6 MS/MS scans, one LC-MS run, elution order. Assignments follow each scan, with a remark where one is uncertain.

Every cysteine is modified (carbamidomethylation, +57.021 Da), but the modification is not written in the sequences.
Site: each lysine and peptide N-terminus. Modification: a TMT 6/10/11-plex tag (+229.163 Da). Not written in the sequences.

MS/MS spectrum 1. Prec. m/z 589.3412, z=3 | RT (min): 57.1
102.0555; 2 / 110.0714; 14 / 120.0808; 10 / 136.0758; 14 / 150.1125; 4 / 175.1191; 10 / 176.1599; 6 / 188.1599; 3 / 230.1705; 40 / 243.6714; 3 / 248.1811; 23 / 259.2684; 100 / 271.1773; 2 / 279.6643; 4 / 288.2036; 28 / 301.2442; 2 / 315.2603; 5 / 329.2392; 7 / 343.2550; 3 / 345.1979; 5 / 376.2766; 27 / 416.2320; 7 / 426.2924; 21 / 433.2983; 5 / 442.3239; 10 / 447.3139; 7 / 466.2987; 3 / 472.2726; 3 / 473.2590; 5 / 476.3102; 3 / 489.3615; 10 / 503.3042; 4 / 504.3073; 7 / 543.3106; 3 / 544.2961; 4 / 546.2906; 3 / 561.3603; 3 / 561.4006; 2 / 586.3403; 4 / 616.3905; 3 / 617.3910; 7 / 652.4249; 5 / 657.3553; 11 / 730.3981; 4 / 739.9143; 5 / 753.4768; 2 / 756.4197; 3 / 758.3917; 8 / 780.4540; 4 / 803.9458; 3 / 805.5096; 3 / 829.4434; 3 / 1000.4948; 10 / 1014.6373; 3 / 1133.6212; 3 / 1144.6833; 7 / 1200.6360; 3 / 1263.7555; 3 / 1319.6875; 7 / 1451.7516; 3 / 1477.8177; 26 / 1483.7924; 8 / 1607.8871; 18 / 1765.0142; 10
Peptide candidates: {"GQGANVEDLYIK via the M+1 peak": 0.90}
Assignments:
102.0555; 2 = imm(E) / 110.0714; 14 = unassigned / 120.0808; 10 = unassigned / 136.0758; 14 = imm(Y) / 150.1125; 4 = unassigned / 175.1191; 10 = unassigned / 176.1599; 6 = unassigned / 188.1599; 3 = unassigned / 230.1705; 40 = cleaved tag / 243.6714; 3 = unassigned / 248.1811; 23 = unassigned / 259.2684; 100 = unassigned / 271.1773; 2 = unassigned / 279.6643; 4 = unassigned / 288.2036; 28 = unassigned / 301.2442; 2 = unassigned / 315.2603; 5 = unassigned / 329.2392; 7 = unassigned / 343.2550; 3 = unassigned / 345.1979; 5 = unassigned / 376.2766; 27 = y1+ / 416.2320; 7 = unassigned / 426.2924; 21 = unassigned / 433.2983; 5 = unassigned / 442.3239; 10 = unassigned / 447.3139; 7 = unassigned / 466.2987; 3 = unassigned / 472.2726; 3 = b3+ / 473.2590; 5 = unassigned / 476.3102; 3 = unassigned / 489.3615; 10 = y2+ / 503.3042; 4 = unassigned / 504.3073; 7 = unassigned / 543.3106; 3 = b4+ / 544.2961; 4 = unassigned / 546.2906; 3 = unassigned / 561.3603; 3 = unassigned / 561.4006; 2 = unassigned / 586.3403; 4 = unassigned / 616.3905; 3 = unassigned / 617.3910; 7 = unassigned / 652.4249; 5 = y3+ / 657.3553; 11 = b5+ / 730.3981; 4 = unassigned / 739.9143; 5 = y11++ / 753.4768; 2 = unassigned / 756.4197; 3 = b6+ / 758.3917; 8 = unassigned / 780.4540; 4 = unassigned / 803.9458; 3 = unassigned / 805.5096; 3 = unassigned / 829.4434; 3 = unassigned / 1000.4948; 10 = b8+ / 1014.6373; 3 = unassigned / 1133.6212; 3 = unassigned / 1144.6833; 7 = unassigned / 1200.6360; 3 = unassigned / 1263.7555; 3 = unassigned / 1319.6875; 7 = unassigned / 1451.7516; 3 = unassigned / 1477.8177; 26 = unassigned / 1483.7924; 8 = unassigned / 1607.8871; 18 = unassigned / 1765.0142; 10 = unassigned

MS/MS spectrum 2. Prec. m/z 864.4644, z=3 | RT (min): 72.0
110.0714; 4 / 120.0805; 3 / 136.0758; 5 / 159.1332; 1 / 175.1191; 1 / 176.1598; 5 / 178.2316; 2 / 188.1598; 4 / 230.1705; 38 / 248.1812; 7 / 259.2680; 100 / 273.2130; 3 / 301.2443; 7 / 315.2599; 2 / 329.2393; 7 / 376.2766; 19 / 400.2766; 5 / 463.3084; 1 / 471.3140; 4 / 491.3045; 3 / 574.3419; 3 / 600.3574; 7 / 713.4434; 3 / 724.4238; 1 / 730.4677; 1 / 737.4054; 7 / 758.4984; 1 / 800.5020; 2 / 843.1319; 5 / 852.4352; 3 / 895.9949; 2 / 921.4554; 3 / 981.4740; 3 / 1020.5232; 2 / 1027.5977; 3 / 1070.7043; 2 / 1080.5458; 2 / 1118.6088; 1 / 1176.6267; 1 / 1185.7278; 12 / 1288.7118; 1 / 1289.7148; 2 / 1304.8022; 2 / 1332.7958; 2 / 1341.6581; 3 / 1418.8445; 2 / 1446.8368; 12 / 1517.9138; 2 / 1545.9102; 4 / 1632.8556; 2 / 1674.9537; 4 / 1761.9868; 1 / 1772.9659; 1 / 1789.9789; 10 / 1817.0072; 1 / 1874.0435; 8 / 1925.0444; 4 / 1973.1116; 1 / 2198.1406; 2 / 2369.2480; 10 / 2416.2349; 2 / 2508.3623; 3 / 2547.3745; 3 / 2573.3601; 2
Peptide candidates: {"VAAELKDFNVEDYM[+15.9949]DK via the M+1 peak": 0.99}
Assignments:
110.0714; 4 = unassigned / 120.0805; 3 = imm(F) / 136.0758; 5 = imm(Y) / 159.1332; 1 = unassigned / 175.1191; 1 = unassigned / 176.1598; 5 = unassigned / 178.2316; 2 = unassigned / 188.1598; 4 = unassigned / 230.1705; 38 = cleaved tag / 248.1812; 7 = unassigned / 259.2680; 100 = unassigned / 273.2130; 3 = unassigned / 301.2443; 7 = a1+ / 315.2599; 2 = unassigned / 329.2393; 7 = b1+ / 376.2766; 19 = y1+ / 400.2766; 5 = b2+ / 463.3084; 1 = unassigned / 471.3140; 4 = b3+ / 491.3045; 3 = y2+ / 574.3419; 3 = y3-CH4SO+ / 600.3574; 7 = b4+ / 713.4434; 3 = b5+ / 724.4238; 1 = unassigned / 730.4677; 1 = unassigned / 737.4054; 7 = y4-CH4SO+ / 758.4984; 1 = unassigned / 800.5020; 2 = unassigned / 843.1319; 5 = unassigned / 852.4352; 3 = y5-CH4SO+ / 895.9949; 2 = unassigned / 921.4554; 3 = unassigned / 981.4740; 3 = y6-CH4SO+ / 1020.5232; 2 = unassigned / 1027.5977; 3 = unassigned / 1070.7043; 2 = b6+ / 1080.5458; 2 = y7-CH4SO+ / 1118.6088; 1 = unassigned / 1176.6267; 1 = unassigned / 1185.7278; 12 = b7+ / 1288.7118; 1 = unassigned / 1289.7148; 2 = unassigned / 1304.8022; 2 = a8+ / 1332.7958; 2 = b8+ / 1341.6581; 3 = y9-CH4SO+ / 1418.8445; 2 = a9+ / 1446.8368; 12 = b9+ / 1517.9138; 2 = a10+ / 1545.9102; 4 = b10+ / 1632.8556; 2 = unassigned / 1674.9537; 4 = b11+ / 1761.9868; 1 = a12+ / 1772.9659; 1 = b12-NH3+ / 1789.9789; 10 = b12+ / 1817.0072; 1 = unassigned / 1874.0435; 8 = unassigned / 1925.0444; 4 = unassigned / 1973.1116; 1 = unassigned / 2198.1406; 2 = y15-CH4SO+ / 2369.2480; 10 = unassigned / 2416.2349; 2 = unassigned / 2508.3623; 3 = unassigned / 2547.3745; 3 = unassigned / 2573.3601; 2 = unassigned

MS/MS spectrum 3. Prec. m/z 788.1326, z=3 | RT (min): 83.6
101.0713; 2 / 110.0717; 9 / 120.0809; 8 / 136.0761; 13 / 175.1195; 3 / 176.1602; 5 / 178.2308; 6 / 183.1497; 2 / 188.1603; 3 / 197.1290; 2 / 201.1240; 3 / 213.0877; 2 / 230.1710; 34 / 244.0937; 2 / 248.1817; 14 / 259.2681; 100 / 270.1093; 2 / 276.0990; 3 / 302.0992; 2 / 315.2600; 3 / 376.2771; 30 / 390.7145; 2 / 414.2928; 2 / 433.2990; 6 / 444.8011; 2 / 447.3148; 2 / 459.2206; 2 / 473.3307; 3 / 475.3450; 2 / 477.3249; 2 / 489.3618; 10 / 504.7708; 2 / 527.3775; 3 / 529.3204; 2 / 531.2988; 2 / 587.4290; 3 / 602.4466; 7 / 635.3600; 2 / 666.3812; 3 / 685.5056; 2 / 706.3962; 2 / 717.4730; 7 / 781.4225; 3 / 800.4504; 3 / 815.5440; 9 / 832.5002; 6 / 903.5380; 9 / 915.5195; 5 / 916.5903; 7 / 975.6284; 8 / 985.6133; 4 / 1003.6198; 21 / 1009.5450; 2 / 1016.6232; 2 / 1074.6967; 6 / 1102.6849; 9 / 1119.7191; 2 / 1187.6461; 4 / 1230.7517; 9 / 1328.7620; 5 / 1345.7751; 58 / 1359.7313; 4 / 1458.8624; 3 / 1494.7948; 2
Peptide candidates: {"KVETSVQDIADDLIK via the M+1 peak": 0.99}
Assignments:
101.0713; 2 = imm(Q) / 110.0717; 9 = unassigned / 120.0809; 8 = unassigned / 136.0761; 13 = unassigned / 175.1195; 3 = unassigned / 176.1602; 5 = unassigned / 178.2308; 6 = unassigned / 183.1497; 2 = unassigned / 188.1603; 3 = unassigned / 197.1290; 2 = unassigned / 201.1240; 3 = unassigned / 213.0877; 2 = unassigned / 230.1710; 34 = cleaved tag / 244.0937; 2 = int. QD / 248.1817; 14 = unassigned / 259.2681; 100 = unassigned / 270.1093; 2 = unassigned / 276.0990; 3 = unassigned / 302.0992; 2 = int. ADD / 315.2600; 3 = unassigned / 376.2771; 30 = y1+ / 390.7145; 2 = unassigned / 414.2928; 2 = unassigned / 433.2990; 6 = unassigned / 444.8011; 2 = unassigned / 447.3148; 2 = unassigned / 459.2206; 2 = unassigned / 473.3307; 3 = unassigned / 475.3450; 2 = unassigned / 477.3249; 2 = unassigned / 489.3618; 10 = y2+ / 504.7708; 2 = unassigned / 527.3775; 3 = unassigned / 529.3204; 2 = unassigned / 531.2988; 2 = unassigned / 587.4290; 3 = b1+ / 602.4466; 7 = y3+ / 635.3600; 2 = unassigned / 666.3812; 3 = unassigned / 685.5056; 2 = unassigned / 706.3962; 2 = unassigned / 717.4730; 7 = y4+ / 781.4225; 3 = unassigned / 800.4504; 3 = unassigned / 815.5440; 9 = b3+ / 832.5002; 6 = y5+ / 903.5380; 9 = y6+ / 915.5195; 5 = unassigned / 916.5903; 7 = b4+ / 975.6284; 8 = a5+ / 985.6133; 4 = b5-H2O+ / 1003.6198; 21 = b5+ / 1009.5450; 2 = unassigned / 1016.6232; 2 = y7+ / 1074.6967; 6 = a6+ / 1102.6849; 9 = b6+ / 1119.7191; 2 = unassigned / 1187.6461; 4 = unassigned / 1230.7517; 9 = b7+ / 1328.7620; 5 = b8-NH3+ / 1345.7751; 58 = b8+ / 1359.7313; 4 = unassigned / 1458.8624; 3 = b9+ / 1494.7948; 2 = unassigned

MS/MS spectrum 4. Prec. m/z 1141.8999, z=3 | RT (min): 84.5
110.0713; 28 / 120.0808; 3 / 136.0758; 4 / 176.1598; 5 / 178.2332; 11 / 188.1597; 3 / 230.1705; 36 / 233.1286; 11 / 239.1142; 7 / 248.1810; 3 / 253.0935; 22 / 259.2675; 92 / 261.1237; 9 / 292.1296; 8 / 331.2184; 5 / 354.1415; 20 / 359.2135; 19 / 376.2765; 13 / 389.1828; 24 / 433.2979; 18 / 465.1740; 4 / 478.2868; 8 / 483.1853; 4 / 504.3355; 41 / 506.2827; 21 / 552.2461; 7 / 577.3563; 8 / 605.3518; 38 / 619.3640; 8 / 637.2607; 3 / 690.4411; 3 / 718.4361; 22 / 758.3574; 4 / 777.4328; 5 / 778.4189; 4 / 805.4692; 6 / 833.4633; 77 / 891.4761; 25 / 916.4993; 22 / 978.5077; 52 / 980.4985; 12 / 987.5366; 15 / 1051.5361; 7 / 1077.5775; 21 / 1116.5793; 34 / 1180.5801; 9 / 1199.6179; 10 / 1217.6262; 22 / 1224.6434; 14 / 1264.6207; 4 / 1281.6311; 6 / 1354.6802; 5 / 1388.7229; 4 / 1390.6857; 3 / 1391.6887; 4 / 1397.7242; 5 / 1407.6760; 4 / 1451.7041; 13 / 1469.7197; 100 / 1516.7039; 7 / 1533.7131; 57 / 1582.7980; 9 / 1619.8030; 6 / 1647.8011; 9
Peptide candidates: {"EFVLDM[+15.9949]AETHDIPYQYFVSGGGTDAGK via the M+2 peak": 0.98}
Assignments:
110.0713; 28 = imm(H) / 120.0808; 3 = imm(F) / 136.0758; 4 = imm(Y) / 176.1598; 5 = unassigned / 178.2332; 11 = unassigned / 188.1597; 3 = unassigned / 230.1705; 36 = cleaved tag / 233.1286; 11 = int. PY-CO / 239.1142; 7 = int. TH / 248.1810; 3 = unassigned / 253.0935; 22 = int. HD / 259.2675; 92 = unassigned / 261.1237; 9 = int. PY / 292.1296; 8 = int. YQ / 331.2184; 5 = a1+ / 354.1415; 20 = int. THD / 359.2135; 19 = b1+ / 376.2765; 13 = y1+ / 389.1828; 24 = int. PYQ / 433.2979; 18 = y2+ / 465.1740; 4 = unassigned / 478.2868; 8 = a2+ / 483.1853; 4 = int. ETHD / 504.3355; 41 = y3+ / 506.2827; 21 = b2+ / 552.2461; 7 = int. PYQY / 577.3563; 8 = a3+ / 605.3518; 38 = b3+ / 619.3640; 8 = y4+ / 637.2607; 3 = unassigned / 690.4411; 3 = a4+ / 718.4361; 22 = b4+ / 758.3574; 4 = b11-H2O++ / 777.4328; 5 = y6+ / 778.4189; 4 = unassigned / 805.4692; 6 = a5+ / 833.4633; 77 = b5+ / 891.4761; 25 = y8+ / 916.4993; 22 = b6-CH4SO+ / 978.5077; 52 = y9+ / 980.4985; 12 = b6+ / 987.5366; 15 = b7-CH4SO+ / 1051.5361; 7 = b7+ / 1077.5775; 21 = y10+ / 1116.5793; 34 = b8-CH4SO+ / 1180.5801; 9 = b8+ / 1199.6179; 10 = unassigned / 1217.6262; 22 = b9-CH4SO+ / 1224.6434; 14 = y11+ / 1264.6207; 4 = unassigned / 1281.6311; 6 = b9+ / 1354.6802; 5 = b10-CH4SO+ / 1388.7229; 4 = unassigned / 1390.6857; 3 = unassigned / 1391.6887; 4 = unassigned / 1397.7242; 5 = unassigned / 1407.6760; 4 = unassigned / 1451.7041; 13 = unassigned / 1469.7197; 100 = b11-CH4SO+ / 1516.7039; 7 = unassigned / 1533.7131; 57 = b11+ / 1582.7980; 9 = b12-CH4SO+ / 1619.8030; 6 = unassigned / 1647.8011; 9 = unassigned

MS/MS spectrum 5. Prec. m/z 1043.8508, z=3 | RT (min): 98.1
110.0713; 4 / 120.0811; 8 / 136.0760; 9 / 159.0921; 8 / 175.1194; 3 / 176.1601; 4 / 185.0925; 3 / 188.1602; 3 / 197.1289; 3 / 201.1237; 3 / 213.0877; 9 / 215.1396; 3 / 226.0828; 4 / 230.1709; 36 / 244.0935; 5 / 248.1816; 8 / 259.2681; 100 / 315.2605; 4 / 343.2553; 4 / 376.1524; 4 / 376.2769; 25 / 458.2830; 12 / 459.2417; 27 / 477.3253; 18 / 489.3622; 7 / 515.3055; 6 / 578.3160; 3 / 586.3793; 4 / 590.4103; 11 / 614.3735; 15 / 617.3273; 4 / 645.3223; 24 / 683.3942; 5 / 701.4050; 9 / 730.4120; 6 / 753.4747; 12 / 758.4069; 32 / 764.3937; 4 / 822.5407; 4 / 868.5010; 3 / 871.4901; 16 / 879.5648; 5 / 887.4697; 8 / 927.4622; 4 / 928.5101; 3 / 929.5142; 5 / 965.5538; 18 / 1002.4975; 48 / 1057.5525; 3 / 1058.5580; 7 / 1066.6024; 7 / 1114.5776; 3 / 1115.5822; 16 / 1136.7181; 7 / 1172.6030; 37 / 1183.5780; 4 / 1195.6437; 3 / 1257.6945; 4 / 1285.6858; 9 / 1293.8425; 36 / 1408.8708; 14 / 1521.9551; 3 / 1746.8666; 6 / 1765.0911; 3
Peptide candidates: {"NDWLIGEGWNENQFETPDYLTK via the M+2 peak": 0.40, "NDWLIGEGWNEN[+0.9840]QFETPDYLTK via the M+1 peak": 0.25, "NDWLIGEGWN[+0.9840]ENQFETPDYLTK via the M+1 peak": 0.25, "NDWLIGEGWNENQ[+0.9840]FETPDYLTK via the M+1 peak": 0.05}
The extra dalton could be deamidation or an isotope peak.
Assignments, taking the likeliest candidate:
110.0713; 4 = unassigned / 120.0811; 8 = imm(F) / 136.0760; 9 = imm(Y) / 159.0921; 8 = imm(W) / 175.1194; 3 = unassigned / 176.1601; 4 = unassigned / 185.0925; 3 = unassigned / 188.1602; 3 = unassigned / 197.1289; 3 = unassigned / 201.1237; 3 = unassigned / 213.0877; 9 = unassigned / 215.1396; 3 = unassigned / 226.0828; 4 = int. GEG-H2O / 230.1709; 36 = cleaved tag / 244.0935; 5 = int. GEG / 248.1816; 8 = unassigned / 259.2681; 100 = unassigned / 315.2605; 4 = unassigned / 343.2553; 4 = unassigned / 376.1524; 4 = int. PDY / 376.2769; 25 = y1+ / 458.2830; 12 = unassigned / 459.2417; 27 = b2+ / 477.3253; 18 = y2+ / 489.3622; 7 = unassigned / 515.3055; 6 = unassigned / 578.3160; 3 = unassigned / 586.3793; 4 = unassigned / 590.4103; 11 = y3+ / 614.3735; 15 = unassigned / 617.3273; 4 = a3+ / 645.3223; 24 = b3+ / 683.3942; 5 = unassigned / 701.4050; 9 = unassigned / 730.4120; 6 = a4+ / 753.4747; 12 = y4+ / 758.4069; 32 = b4+ / 764.3937; 4 = unassigned / 822.5407; 4 = unassigned / 868.5010; 3 = y5+ / 871.4901; 16 = b5+ / 879.5648; 5 = unassigned / 887.4697; 8 = unassigned / 927.4622; 4 = unassigned / 928.5101; 3 = b6+ / 929.5142; 5 = b6+ iso1 / 965.5538; 18 = y6+ / 1002.4975; 48 = unassigned / 1057.5525; 3 = b7+ / 1058.5580; 7 = b7+ iso1 / 1066.6024; 7 = y7+ / 1114.5776; 3 = b8+ / 1115.5822; 16 = b8+ iso1 / 1136.7181; 7 = unassigned / 1172.6030; 37 = unassigned / 1183.5780; 4 = unassigned / 1195.6437; 3 = y8+ / 1257.6945; 4 = unassigned / 1285.6858; 9 = unassigned / 1293.8425; 36 = unassigned / 1408.8708; 14 = unassigned / 1521.9551; 3 = unassigned / 1746.8666; 6 = unassigned / 1765.0911; 3 = unassigned

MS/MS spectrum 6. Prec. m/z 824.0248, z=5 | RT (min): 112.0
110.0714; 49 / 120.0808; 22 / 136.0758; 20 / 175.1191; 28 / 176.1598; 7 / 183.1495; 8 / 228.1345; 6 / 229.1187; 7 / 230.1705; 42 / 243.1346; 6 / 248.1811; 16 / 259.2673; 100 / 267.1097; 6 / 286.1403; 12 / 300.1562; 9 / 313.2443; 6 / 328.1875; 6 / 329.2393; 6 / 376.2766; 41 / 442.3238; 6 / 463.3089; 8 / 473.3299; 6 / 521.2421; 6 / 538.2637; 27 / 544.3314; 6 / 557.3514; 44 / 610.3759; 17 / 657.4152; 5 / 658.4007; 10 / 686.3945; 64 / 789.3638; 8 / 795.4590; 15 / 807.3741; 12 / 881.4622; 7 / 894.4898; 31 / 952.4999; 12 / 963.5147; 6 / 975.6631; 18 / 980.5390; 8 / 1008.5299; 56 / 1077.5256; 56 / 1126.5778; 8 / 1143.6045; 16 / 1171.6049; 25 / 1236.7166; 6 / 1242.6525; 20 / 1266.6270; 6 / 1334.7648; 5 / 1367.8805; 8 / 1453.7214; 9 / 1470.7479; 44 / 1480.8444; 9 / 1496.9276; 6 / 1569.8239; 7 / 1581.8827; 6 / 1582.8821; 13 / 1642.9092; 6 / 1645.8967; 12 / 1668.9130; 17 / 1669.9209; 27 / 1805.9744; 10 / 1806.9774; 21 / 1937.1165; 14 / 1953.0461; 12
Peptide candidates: {"VLDEHANYALDVLADM[+15.9949]FFHSTFDEN[+0.9840]ELKK": 0.75, "VLDEHANYALDVLADM[+15.9949]FFHSTFDENELKK via the M+1 peak": 0.15}
The extra dalton could be deamidation or an isotope peak.
Assignments, taking the likeliest candidate:
110.0714; 49 = imm(H) / 120.0808; 22 = imm(F) / 136.0758; 20 = imm(Y) / 175.1191; 28 = unassigned / 176.1598; 7 = unassigned / 183.1495; 8 = unassigned / 228.1345; 6 = unassigned / 229.1187; 7 = int. LD / 230.1705; 42 = cleaved tag / 243.1346; 6 = int. EL / 248.1811; 16 = unassigned / 259.2673; 100 = unassigned / 267.1097; 6 = int. EH / 286.1403; 12 = unassigned / 300.1562; 9 = int. ALD / 313.2443; 6 = unassigned / 328.1875; 6 = int. LDV / 329.2393; 6 = b1+ / 376.2766; 41 = y1+ / 442.3238; 6 = b2+ / 463.3089; 8 = unassigned / 473.3299; 6 = unassigned / 521.2421; 6 = unassigned / 538.2637; 27 = unassigned / 544.3314; 6 = unassigned / 557.3514; 44 = b3+ / 610.3759; 17 = y6++ / 657.4152; 5 = unassigned / 658.4007; 10 = a4+ / 686.3945; 64 = b4+ / 789.3638; 8 = unassigned / 795.4590; 15 = unassigned / 807.3741; 12 = unassigned / 881.4622; 7 = unassigned / 894.4898; 31 = b6+ / 952.4999; 12 = unassigned / 963.5147; 6 = unassigned / 975.6631; 18 = y4+ / 980.5390; 8 = a7+ / 1008.5299; 56 = b7+ / 1077.5256; 56 = unassigned / 1126.5778; 8 = unassigned / 1143.6045; 16 = a8+ / 1171.6049; 25 = b8+ / 1236.7166; 6 = unassigned / 1242.6525; 20 = b9+ / 1266.6270; 6 = unassigned / 1334.7648; 5 = y7+ / 1367.8805; 8 = unassigned / 1453.7214; 9 = b11-NH3+ / 1470.7479; 44 = b11+ / 1480.8444; 9 = unassigned / 1496.9276; 6 = unassigned / 1569.8239; 7 = b12+ / 1581.8827; 6 = unassigned / 1582.8821; 13 = y9+ / 1642.9092; 6 = unassigned / 1645.8967; 12 = unassigned / 1668.9130; 17 = unassigned / 1669.9209; 27 = y10+ / 1805.9744; 10 = unassigned / 1806.9774; 21 = y11+ / 1937.1165; 14 = unassigned / 1953.0461; 12 = unassigned

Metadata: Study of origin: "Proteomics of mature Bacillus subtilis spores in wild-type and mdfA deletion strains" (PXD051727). The specimen is from Bacillus subtilis PY79. Sample details: strain: PY79; material: mature spores; extract: high pH reversed-phase peptide fraction; fraction: 4. Cleaved with trypsin. MS/MS acquired on Orbitrap Fusion.